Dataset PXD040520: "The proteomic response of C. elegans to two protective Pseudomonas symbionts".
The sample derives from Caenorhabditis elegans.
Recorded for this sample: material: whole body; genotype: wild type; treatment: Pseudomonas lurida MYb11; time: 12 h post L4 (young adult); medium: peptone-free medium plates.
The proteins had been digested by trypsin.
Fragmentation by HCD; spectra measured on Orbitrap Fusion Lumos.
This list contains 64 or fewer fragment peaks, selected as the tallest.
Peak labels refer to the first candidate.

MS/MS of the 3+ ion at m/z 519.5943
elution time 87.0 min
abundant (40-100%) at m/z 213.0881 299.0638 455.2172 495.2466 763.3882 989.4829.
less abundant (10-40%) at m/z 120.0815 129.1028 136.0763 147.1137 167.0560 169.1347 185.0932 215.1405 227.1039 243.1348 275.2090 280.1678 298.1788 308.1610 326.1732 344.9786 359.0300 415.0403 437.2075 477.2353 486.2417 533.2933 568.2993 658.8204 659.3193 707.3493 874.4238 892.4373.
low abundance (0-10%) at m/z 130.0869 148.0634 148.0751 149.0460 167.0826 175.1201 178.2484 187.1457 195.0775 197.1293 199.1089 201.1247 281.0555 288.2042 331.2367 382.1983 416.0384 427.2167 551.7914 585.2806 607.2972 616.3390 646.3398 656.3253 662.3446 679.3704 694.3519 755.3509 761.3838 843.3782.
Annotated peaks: 147.1137 = y1, 275.2090 = y2, 533.2933 = y4, 662.3446 = y5, 763.3882 = y6, 382.1983 = y6(2+), 892.4373 = y7, 989.4829 = y8, 495.2466 = y8(2+), 551.7914 = y9(2+), 213.0881 = b2, 326.1732 = b3, 455.2172 = b4, 568.2993 = b5, 129.1028 = y1-H2O, 130.0869 = y1-NH3, 874.4238 = y7-H2O, 486.2417 = y8-H2O(2+), 607.2972 = y10-H2O(2+), 195.0775 = b2-H2O, 308.1610 = b3-H2O, 437.2075 = b4-H2O, 185.0932 = a2, 298.1788 = a3, 199.1089 = internal-PE-CO, 215.1405 = internal-LE-CO, 227.1039 = internal-PE, 243.1348 = internal-LE
Proposed peptide: [+26.0157]-EGLELPETEEEKK
Match probability: 85%
Competing matches: none close
PTMs: an acetaldehyde adduct on the N-terminus | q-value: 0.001 | Protein match: Heat shock protein 90 (hsp-90, Q18688) | Location: 517-529 | Species: Caenorhabditis elegans | Measured neutral mass: 1555.761 Da